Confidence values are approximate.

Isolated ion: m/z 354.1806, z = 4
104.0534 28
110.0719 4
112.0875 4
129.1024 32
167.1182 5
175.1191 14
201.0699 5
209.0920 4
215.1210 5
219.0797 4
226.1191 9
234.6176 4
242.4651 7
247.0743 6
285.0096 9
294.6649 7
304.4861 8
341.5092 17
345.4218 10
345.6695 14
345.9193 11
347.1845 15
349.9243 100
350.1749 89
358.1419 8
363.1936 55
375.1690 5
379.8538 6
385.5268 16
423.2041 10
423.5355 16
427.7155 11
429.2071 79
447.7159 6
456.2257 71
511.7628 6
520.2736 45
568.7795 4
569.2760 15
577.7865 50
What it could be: {"KMDKGEHRQER": "99%"}
Chemical formula: C56H96N22O19S
Explained intensity: 81%
Cleavages seen: 8 of 10
Source protein: RNA-binding protein EWS (EWSR1, Q01844)
Protein's organism: Homo sapiens
Neutral mass: 1412.693 Da
Order not shown by the fragments: R8-E10
Peak labels: 104.0534 is M immonium | 110.0719 is H immonium | 112.0875 is R-17 immonium | 175.1191 is y1 | 219.0797 is internal-MD-28 | 242.4651 is y5^3 | 247.0743 is internal-MD | 294.6649 is y4^2 | 304.4861 is y7^3 | 347.1845 is y8^3 | 349.9243 is prec-17^4 | 350.1749 is prec-17^4 iso1 | 358.1419 is b3-17 | 363.1936 is y5^2 | 375.1690 is b3 | 385.5268 is y9^3 | 427.7155 is y6^2 | 429.2071 is y10^3 | 447.7159 is y7-17^2 | 456.2257 is y7^2 | 511.7628 is y8-17^2 | 520.2736 is y8^2 | 568.7795 is y9-18^2 | 569.2760 is y9-17^2 | 577.7865 is y9^2

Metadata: The sample was obtained from Homo sapiens. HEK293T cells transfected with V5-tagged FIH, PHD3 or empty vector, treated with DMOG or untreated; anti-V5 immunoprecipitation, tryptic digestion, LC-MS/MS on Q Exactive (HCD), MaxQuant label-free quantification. Ion dissociation was performed by HCD.